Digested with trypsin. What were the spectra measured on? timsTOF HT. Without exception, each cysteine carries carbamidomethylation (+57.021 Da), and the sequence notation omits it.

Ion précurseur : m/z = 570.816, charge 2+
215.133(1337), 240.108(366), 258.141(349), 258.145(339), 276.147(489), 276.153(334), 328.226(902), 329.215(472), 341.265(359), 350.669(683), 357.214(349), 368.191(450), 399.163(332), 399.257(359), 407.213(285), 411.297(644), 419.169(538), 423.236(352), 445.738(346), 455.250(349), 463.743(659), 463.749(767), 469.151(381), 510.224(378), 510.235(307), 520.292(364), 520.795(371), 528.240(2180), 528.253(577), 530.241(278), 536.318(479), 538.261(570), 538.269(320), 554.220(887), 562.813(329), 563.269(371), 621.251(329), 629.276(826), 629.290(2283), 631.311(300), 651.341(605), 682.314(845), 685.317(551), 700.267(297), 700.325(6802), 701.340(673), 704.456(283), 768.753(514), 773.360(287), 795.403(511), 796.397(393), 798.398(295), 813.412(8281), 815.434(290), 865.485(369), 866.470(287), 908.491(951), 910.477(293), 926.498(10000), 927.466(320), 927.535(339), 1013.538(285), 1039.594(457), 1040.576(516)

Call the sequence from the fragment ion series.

The precursor's neutral mass is 1139.617 Da, given m/z 570.816 and charge 2+.

The y series goes from the C-terminus, and its starting value is water plus a proton (19.018):
y2 276.153: +257.135 = possibly A + W, or E + K, or R + T (order not shown)
y4 528.240: +252.087 = possibly D + H (order not shown)
y5 629.290: +101.050 = T
y6 700.325: +71.035 = A
y7 813.412: +113.087 = L/I
y8 926.498: +113.086 = L/I
y9 1039.594: +113.096 = L/I
Beyond the last y ion, up to the whole peptide (MH+): 101.03 = T

b series, N-terminal residue first, counted from a proton (1.007):
b(n) 328.226: +327.219 = an open gap
b(n) 865.485: +537.259 = an open gap
Gap from the last b ion to MH+ - H2O: 257.13 = possibly A + W, or E + K, or R + T (order not shown)

These steps get as far as TLLLAT{252.087}{257.135}, leaving the gaps open. Mass does not tell L from I, so L stands for either.

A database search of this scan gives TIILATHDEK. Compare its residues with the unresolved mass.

HD weighs 252.086, for the gap of 252.087.
EK weighs 257.138, for the gap of 257.135.
Peptide mass: 1139.619 Da (calculated).

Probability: 99%
Peak assignments: 926.498: y8; 813.412: y7; 700.325: y6; 629.290: y5; 528.240: y4; 908.491: y8-H2O; 328.226: b3; 682.314: y6-H2O; 463.749: y8²⁺; 350.669: y6²⁺; 411.297: internal-IILA; 795.403: y7-H2O; 1039.594: y9; 796.397: y7-NH3; 520.795: y9²⁺+i; 865.485: b8; 520.292: y9²⁺; 423.236: internal-LATH; 258.145: y2-H2O; 276.153: y2; 510.235: y4-H2O; 407.213: y7²⁺